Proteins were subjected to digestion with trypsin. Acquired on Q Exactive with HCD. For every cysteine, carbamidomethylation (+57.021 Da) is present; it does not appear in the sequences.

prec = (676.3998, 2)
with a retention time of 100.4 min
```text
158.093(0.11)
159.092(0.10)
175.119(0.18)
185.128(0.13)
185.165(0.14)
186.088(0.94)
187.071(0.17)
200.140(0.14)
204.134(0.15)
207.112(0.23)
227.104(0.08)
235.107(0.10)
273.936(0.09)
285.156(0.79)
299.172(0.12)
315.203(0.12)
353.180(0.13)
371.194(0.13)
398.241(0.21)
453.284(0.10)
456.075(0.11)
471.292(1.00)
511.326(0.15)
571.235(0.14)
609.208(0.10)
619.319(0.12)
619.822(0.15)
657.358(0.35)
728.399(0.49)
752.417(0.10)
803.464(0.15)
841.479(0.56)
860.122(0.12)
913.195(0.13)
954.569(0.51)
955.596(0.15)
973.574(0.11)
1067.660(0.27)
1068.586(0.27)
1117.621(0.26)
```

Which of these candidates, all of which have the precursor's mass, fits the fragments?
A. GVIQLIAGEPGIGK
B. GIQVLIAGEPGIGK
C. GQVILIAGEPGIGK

Chosen: C (GQVILIAGEPGIGK). b and y ion matches: 8 for A, 9 for B and 11 for C.

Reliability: 99%
Interpreted peaks:
158.093 a2+
185.128 internal IA
186.088 b2+
187.071 internal GE
204.134 y2+
227.104 internal EP
285.156 b3+
371.194 internal IAGE
398.241 b4+
471.292 y5+
511.326 b5+
657.358 y7+
728.399 y8+
841.479 y9+
954.569 y10+
1067.660 y11+